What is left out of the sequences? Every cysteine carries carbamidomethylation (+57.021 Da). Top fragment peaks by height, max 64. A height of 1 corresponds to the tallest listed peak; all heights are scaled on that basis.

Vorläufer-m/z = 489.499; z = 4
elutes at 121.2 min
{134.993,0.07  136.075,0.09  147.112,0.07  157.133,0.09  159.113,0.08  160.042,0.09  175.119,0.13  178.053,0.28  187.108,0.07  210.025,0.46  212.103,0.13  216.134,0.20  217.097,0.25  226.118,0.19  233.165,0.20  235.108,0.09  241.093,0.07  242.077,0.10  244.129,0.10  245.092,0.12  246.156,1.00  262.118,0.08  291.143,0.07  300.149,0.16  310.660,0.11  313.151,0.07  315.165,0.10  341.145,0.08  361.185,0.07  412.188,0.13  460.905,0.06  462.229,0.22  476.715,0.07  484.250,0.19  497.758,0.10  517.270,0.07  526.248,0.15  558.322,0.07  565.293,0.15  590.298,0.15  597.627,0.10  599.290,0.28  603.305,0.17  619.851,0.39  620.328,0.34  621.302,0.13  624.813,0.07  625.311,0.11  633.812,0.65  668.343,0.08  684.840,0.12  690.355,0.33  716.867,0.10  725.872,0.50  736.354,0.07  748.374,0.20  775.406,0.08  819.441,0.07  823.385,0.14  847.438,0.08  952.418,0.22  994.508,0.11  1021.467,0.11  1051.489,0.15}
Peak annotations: internal SV-CO 159.113; y(1) 175.119; internal SV 187.108; internal SK 216.134; internal GSV-H2O 226.118; internal GSV 244.129; b(2)-NH3 245.092; y(2) 246.156; b(2) 262.118; a(3) 291.143; y(5)^2 300.149; internal GSVA 315.165; y(3) 361.185; y(7)^2 412.188; y(4) 462.229; y(8)^2 476.715; y(13)^3 484.250; y(14)^3 517.270; y(9)^2 526.248; y(16)^3 565.293; y(10)^2 590.298; y(5) 599.290; y(17)^3 603.305; y(11)-H2O^2 624.813; y(11)-H2O^2 isotope 625.311; y(11)^2 633.812; y(12)^2 690.355; y(13)-H2O^2 716.867; y(13)^2 725.872; y(6) 736.354; y(14)^2 775.406; y(7) 823.385; y(16)^2 847.438; y(8) 952.418; y(9) 1051.489
Likeliest peptide: FNGSVAISKVESHHTDAR
Probability: 99%
Next best: none close
PTMs: none | Chemical formula: C83H131N27O28 | Matched intensity: 61% | Bond coverage: 16 of 17 | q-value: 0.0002 | Order not shown by the fragments: G3-S4

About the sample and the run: Enzymatic digestion was performed using trypsin. For these measurements the instrument was Q Exactive.